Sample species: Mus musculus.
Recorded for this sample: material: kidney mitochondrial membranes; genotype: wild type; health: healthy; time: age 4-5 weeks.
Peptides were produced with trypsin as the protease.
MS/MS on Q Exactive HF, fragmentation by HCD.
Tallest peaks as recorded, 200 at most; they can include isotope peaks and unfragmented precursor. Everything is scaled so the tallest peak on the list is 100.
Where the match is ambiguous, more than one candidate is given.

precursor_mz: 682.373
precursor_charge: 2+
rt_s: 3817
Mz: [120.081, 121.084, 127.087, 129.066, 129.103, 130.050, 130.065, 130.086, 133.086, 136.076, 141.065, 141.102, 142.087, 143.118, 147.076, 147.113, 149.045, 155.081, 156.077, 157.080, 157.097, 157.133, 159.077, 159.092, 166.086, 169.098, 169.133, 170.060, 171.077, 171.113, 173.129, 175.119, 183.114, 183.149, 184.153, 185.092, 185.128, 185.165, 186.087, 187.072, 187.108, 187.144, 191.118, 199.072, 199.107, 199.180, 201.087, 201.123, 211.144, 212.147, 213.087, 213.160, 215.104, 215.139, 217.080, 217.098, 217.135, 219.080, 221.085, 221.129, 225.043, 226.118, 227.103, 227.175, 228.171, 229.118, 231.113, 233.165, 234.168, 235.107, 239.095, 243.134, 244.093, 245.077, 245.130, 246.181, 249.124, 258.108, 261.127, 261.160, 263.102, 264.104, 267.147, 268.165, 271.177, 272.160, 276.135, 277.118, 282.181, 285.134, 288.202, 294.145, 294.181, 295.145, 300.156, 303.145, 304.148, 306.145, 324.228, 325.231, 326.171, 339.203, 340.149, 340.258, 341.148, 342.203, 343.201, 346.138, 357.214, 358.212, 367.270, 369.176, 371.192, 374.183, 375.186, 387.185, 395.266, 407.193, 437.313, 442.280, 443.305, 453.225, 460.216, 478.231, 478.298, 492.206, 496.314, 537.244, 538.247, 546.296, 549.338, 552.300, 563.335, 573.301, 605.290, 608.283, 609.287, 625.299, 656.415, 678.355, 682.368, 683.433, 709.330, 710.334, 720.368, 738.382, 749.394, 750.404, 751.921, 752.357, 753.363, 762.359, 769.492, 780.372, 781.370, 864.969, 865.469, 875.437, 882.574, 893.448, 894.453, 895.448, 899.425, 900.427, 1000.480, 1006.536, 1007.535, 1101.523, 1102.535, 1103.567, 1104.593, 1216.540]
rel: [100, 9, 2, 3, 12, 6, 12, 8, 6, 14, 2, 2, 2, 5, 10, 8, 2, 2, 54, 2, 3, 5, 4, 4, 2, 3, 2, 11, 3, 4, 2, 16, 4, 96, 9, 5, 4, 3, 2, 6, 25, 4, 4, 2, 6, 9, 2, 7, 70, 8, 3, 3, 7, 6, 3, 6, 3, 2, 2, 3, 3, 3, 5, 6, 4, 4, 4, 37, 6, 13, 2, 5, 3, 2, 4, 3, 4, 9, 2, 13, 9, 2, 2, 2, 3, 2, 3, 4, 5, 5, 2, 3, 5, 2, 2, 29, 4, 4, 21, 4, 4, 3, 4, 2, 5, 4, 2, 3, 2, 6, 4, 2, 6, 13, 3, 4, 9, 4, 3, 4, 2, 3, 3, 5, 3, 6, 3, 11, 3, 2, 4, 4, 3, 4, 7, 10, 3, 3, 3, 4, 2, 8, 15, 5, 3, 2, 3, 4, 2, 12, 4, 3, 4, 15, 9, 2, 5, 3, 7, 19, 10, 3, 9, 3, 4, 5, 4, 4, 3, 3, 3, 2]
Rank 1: LFPLLATAYAFH - 99%
PTMs: none
Molecular formula: C69H98N14O15
Theoretical neutral mass: 1362.7336 Da
Share of listed intensity explained: 38%
Measured neutral mass: 1362.731 Da
Termini: one end was not made by the enzyme
Annotation:
mz,ion
120.081,F immonium
121.084,F immonium isotope
136.076,Y immonium
156.077,y1
157.080,y1 isotope
233.165,a2
234.168,a2 isotope
261.160,b2
285.134,y2-18
303.145,y2
304.148,y2 isotope
306.145,int. AYA
324.228,int. PLL
325.231,int. PLL isotope
357.214,int. LATA
358.212,b3
374.183,y3
375.186,y3 isotope
395.266,int. PLLA
407.193,int. ATAY
496.314,int. PLLAT
537.244,y4
538.247,y4 isotope
552.300,y10(2+)
608.283,y5
609.287,y5 isotope
709.330,y6
710.334,y6 isotope
762.359,y7-18
780.372,y7
781.370,y7 isotope
875.437,y8-18
893.448,y8
894.453,y8 isotope
1006.536,y9
1007.535,y9 isotope